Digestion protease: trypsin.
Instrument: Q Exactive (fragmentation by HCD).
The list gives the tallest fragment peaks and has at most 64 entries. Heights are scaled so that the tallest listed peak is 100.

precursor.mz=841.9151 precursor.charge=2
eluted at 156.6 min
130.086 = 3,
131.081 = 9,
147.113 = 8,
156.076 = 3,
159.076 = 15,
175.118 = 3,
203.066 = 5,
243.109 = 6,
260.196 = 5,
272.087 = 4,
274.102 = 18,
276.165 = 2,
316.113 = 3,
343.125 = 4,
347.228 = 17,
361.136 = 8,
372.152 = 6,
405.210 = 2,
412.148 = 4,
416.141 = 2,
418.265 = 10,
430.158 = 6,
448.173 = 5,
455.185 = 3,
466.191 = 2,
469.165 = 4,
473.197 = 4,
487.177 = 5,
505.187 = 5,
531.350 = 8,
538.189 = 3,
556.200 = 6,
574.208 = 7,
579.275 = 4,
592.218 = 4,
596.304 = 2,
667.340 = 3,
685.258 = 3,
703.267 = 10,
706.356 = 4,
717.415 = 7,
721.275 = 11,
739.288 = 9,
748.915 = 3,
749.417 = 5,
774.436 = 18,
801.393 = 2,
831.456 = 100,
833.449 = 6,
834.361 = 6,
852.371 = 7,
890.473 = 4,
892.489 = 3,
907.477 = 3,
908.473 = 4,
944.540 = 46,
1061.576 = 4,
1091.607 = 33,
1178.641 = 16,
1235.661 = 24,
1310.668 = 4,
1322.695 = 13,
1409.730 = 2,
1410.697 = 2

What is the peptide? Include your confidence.
SADSSGSFIGGGELASLK
Posterior probability: 99%

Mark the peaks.
y1-NH3 130.09; a2 131.08; y1 147.11; b2 159.08; int(DS) 203.07; y2 260.20; b3 274.10; b4-H2O 343.13; y3 347.23; b4 361.14; int(GSFI) 405.21; y4 418.27; b5-H2O 430.16; b6-H2O 487.18; b6 505.19; y5 531.35; b7-H2O 574.21; b7 592.22; y7 717.42; b8-H2O 721.28; b8 739.29; y8 774.44; y9 831.46; b9-H2O 834.36; b9 852.37; y10 944.54; y11 1091.61; y12 1178.64; y13 1235.66; y14 1322.70; y15 1409.73

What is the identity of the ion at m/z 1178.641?
m/z 1178.641: y12, the last 12 residues (SFIGGGELASLK), charge 1+.

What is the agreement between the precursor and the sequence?
m/z calculated: 841.9152. Resulting error: -0.1 ppm.

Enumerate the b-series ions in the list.
b2, b3, b4, b6, b7, b8 and b9.